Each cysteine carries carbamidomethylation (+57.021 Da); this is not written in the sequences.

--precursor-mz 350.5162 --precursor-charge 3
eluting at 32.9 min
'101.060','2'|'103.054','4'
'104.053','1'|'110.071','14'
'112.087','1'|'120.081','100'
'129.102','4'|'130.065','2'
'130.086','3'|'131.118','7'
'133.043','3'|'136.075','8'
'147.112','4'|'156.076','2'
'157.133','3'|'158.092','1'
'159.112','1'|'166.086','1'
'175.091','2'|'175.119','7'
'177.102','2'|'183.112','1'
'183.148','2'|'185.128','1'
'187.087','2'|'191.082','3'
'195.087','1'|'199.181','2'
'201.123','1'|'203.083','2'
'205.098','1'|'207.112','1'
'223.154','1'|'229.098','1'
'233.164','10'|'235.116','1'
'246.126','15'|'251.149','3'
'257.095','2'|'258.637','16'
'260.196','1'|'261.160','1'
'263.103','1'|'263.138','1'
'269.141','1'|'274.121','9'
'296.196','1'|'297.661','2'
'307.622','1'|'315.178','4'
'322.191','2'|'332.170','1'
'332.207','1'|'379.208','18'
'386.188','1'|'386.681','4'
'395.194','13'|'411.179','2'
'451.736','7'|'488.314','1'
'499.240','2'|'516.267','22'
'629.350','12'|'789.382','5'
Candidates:
1) FLCLHGFR: 0.99
PTMs: only the fixed ones | Molecular formula: C49H72N14O10S | Error: -0.8 ppm | Share of listed intensity explained: 78%
Interpreted peaks:
'101.060','2' none|'103.054','4' none
'104.053','1' none|'110.071','14' immonium H
'112.087','1' immonium R-NH3|'120.081','100' immonium F
'129.102','4' none|'130.065','2' none
'130.086','3' none|'131.118','7' none
'133.043','3' immonium C(cam)|'136.075','8' none
'147.112','4' none|'156.076','2' none
'157.133','3' none|'158.092','1' y1-NH3+
'159.112','1' none|'166.086','1' none
'175.091','2' none|'175.119','7' y1+
'177.102','2' GF-CO internal|'183.112','1' none
'183.148','2' none|'185.128','1' none
'187.087','2' none|'191.082','3' none
'195.087','1' HG internal|'199.181','2' none
'201.123','1' none|'203.083','2' none
'205.098','1' GF internal|'207.112','1' none
'223.154','1' LH-CO internal|'229.098','1' none
'233.164','10' a2+|'235.116','1' none
'246.126','15' LC-CO internal|'251.149','3' LH internal
'257.095','2' none|'258.637','16' y4++
'260.196','1' none|'261.160','1' b2+
'263.103','1' none|'263.138','1' none
'269.141','1' none|'274.121','9' LC internal
'296.196','1' none|'297.661','2' none
'307.622','1' none|'315.178','4' y5++
'322.191','2' y2+|'332.170','1' none
'332.207','1' none|'379.208','18' y3+
'386.188','1' none|'386.681','4' y6-NH3++
'395.194','13' y6++|'411.179','2' CLH internal
'451.736','7' y7++|'488.314','1' none
'499.240','2' y4-NH3+|'516.267','22' y4+
'629.350','12' y5+|'789.382','5' y6+

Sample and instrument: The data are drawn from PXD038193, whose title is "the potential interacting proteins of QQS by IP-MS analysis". The sample material stems from Arabidopsis thaliana. Sample conditions: material: anthers; time: flower stage 12-15; genotype: QQS overexpression (35S:QQS-Flag); extract: anti-FLAG immunoprecipitation. Enzyme used for proteolysis: trypsin. Tandem mass spectra were obtained on LTQ by means of HCD fragmentation.